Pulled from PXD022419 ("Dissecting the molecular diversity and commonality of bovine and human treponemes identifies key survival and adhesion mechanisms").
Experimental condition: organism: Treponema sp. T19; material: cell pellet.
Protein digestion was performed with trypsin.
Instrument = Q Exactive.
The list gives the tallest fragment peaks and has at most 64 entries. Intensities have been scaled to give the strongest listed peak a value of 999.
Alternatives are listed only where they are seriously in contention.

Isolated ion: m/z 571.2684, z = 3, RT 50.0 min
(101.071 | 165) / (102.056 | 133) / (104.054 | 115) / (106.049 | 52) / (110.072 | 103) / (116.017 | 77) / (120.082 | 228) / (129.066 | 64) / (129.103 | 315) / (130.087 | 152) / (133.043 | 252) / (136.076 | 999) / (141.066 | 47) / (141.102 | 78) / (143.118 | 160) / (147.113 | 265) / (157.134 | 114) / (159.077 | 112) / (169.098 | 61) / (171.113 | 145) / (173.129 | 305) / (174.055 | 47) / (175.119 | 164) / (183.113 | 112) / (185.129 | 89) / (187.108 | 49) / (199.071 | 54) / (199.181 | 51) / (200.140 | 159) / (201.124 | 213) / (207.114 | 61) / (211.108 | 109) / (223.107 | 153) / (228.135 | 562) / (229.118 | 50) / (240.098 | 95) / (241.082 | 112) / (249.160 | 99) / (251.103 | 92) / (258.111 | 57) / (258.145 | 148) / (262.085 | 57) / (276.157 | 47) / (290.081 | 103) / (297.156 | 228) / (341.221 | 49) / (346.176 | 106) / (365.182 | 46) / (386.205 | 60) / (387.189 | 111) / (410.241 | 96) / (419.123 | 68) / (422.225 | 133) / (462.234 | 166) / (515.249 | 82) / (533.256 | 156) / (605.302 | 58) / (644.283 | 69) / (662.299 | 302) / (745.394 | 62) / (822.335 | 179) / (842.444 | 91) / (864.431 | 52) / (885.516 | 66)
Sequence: LNLSYIDAC[Carbamidomethyl]EEQEK (prob. 99%)
Mods: carbamidomethylation on C9
Precursor mass error: +3.7 ppm
Matched intensity: 65%
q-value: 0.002
Source protein: Polyribonucleotide nucleotidyltransferase (pnp, A0AA87NT67)
Location: 683-696
Precursor neutral mass: 1710.783 Da
Assignments:
* 101.071 = imm Q
* 102.056 = imm E
* 129.103 = y1-H2O
* 130.087 = y1-NH3
* 133.043 = imm C(cam)
* 136.076 = imm Y
* 147.113 = y1
* 173.129 = LS-CO internal
* 183.113 = LS-H2O internal
* 200.140 = a2
* 201.124 = LS internal
* 211.108 = b2-NH3
* 223.107 = SY-CO internal
* 228.135 = b2
* 229.118 = ID internal
* 240.098 = EQ-H2O internal
* 251.103 = SY internal
* 258.111 = EQ internal
* 258.145 = y2-H2O
* 262.085 = C[Carbamidomethyl]E-CO internal
* 276.157 = y2
* 290.081 = C[Carbamidomethyl]E internal
* 341.221 = b3
* 386.205 = y3-H2O
* 387.189 = y3-NH3
* 410.241 = b4-H2O
* 419.123 = C[Carbamidomethyl]EE internal
* 515.249 = y4-H2O
* 533.256 = y4
* 644.283 = y5-H2O
* 662.299 = y5
* 822.335 = y6